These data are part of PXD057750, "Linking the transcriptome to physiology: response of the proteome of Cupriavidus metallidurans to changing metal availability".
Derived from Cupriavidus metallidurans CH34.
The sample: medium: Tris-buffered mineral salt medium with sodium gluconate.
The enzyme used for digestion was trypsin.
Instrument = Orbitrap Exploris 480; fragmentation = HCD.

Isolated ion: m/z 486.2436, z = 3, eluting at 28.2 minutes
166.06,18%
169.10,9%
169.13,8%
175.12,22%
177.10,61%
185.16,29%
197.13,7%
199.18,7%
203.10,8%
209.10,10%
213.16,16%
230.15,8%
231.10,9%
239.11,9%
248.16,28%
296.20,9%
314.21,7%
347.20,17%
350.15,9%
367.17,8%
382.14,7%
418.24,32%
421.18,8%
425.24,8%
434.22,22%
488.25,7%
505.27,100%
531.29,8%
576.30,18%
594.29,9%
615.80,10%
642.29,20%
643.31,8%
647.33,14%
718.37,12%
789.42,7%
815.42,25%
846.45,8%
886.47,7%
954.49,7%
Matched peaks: 169.10 internal AP; 177.10 a2; 203.10 internal ET-28; 209.10 y4-17(2+); 230.15 y2-18; 231.10 internal ET; 239.11 internal TH; 248.16 y2; 367.17 internal QTH; 434.22 y4; 505.27 y5; 576.30 y6; 642.29 b6; 647.33 y7; 718.37 y8; 815.42 y9; 886.47 y10
Hits: {"GFQTHAPAAAAGETK": "99%"}
Elemental formula: C63H97N19O21
Precursor error: -1.1 ppm
Explained intensity: 58%
Bonds covered: 8 of 14
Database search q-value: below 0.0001
Precursor neutral mass: 1455.709 Da
Residues the ladder does not order: G1-H5, G12-E13, T14-K15